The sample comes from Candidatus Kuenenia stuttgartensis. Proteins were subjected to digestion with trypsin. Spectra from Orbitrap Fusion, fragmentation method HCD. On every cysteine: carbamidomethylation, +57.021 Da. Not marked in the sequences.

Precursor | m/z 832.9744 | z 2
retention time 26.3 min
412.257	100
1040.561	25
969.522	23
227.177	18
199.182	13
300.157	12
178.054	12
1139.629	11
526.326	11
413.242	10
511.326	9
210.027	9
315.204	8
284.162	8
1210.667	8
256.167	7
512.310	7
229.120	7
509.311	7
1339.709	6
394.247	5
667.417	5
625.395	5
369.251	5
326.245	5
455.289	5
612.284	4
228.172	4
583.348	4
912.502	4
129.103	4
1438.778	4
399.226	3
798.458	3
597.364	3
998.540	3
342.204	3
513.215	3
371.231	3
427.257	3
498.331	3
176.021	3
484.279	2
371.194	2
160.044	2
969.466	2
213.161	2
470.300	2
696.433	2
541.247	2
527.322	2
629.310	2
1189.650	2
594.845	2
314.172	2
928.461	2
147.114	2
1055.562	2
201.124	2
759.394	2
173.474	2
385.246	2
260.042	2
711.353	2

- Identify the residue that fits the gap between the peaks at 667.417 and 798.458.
  The gap is 131.041, which matches methionine (M), residue mass 131.040.

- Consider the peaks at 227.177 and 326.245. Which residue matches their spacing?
  Observed 99.068, residue mass 99.068, matched to valine (V).

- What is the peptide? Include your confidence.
  1. IIVEAVAGNMGVVPPAK 99%

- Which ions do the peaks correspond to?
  {"412.257": "y(4)", "1040.561": "y(11)", "969.522": "y(10)", "227.177": "b(2)", "199.182": "a(2)", "300.157": "internal VEA", "1139.629": "y(12)", "526.326": "b(5)", "413.242": "internal IVEA", "511.326": "y(5)", "315.204": "y(3)", "1210.667": "y(13)", "256.167": "internal GVV", "229.120": "internal VE", "1339.709": "y(14)", "394.247": "y(4)-H2O", "667.417": "y(7)", "625.395": "b(6)", "326.245": "b(3)", "455.289": "b(4)", "912.502": "y(9)", "129.103": "y(1)-H2O", "1438.778": "y(15)", "399.226": "internal VEAV", "798.458": "y(8)", "998.540": "b(10)", "342.204": "internal IVE", "498.331": "a(5)", "371.194": "internal EAVA", "213.161": "internal IV", "696.433": "b(7)", "147.114": "y(1)", "1055.562": "b(11)", "201.124": "y(2)-NH3"}

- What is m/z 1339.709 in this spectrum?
  The ion observed at m/z 1339.709 is y(14). It represents the last 14 residues (EAVAGNMGVVPPAK), charge 1+.

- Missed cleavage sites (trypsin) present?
  No site was missed.

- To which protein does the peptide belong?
  Glutamate-1-semialdehyde 2,1-aminomutase (hemL, Q1Q3G1, Kuenenia stuttgartiensis), residues 230 to 246.